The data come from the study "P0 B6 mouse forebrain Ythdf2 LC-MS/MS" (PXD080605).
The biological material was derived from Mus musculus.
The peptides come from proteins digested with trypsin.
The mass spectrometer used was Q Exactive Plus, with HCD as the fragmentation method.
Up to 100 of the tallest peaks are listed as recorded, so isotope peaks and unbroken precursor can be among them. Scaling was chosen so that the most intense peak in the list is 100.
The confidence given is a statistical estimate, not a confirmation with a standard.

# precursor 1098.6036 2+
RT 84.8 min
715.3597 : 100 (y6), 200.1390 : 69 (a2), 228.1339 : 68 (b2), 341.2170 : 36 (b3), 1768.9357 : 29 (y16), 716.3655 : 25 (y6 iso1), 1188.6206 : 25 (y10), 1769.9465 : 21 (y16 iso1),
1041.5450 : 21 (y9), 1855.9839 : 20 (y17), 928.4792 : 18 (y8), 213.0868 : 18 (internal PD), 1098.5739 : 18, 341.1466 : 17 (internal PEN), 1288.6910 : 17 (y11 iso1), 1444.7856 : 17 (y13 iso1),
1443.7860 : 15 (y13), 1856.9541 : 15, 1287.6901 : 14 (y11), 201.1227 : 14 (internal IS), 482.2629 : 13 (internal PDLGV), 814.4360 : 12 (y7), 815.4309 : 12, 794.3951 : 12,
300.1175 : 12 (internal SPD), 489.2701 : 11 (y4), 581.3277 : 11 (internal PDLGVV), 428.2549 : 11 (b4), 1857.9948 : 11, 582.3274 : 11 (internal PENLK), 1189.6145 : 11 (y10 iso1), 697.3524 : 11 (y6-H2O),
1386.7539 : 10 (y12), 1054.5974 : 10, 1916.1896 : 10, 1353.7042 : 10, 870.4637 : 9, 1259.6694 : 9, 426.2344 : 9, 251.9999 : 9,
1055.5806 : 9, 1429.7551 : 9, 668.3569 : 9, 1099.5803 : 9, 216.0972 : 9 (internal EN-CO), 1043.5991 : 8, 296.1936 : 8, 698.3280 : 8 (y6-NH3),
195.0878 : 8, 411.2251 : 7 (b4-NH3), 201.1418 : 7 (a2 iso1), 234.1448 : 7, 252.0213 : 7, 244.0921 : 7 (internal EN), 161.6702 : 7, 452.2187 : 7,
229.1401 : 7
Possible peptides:
1) NLISPDLGVVFLNVPENLKD 99%
Molecular formula: C100H162N24O31; Theoretical neutral mass: 2195.1838 Da; Mass error: +4.0 ppm; Share of listed intensity explained: 75%; Backbone bonds with an ion: 12 of 19; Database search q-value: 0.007; Protein's organism: Mus musculus; Precursor neutral mass: 2195.193 Da; Specificity: one end was not made by the enzyme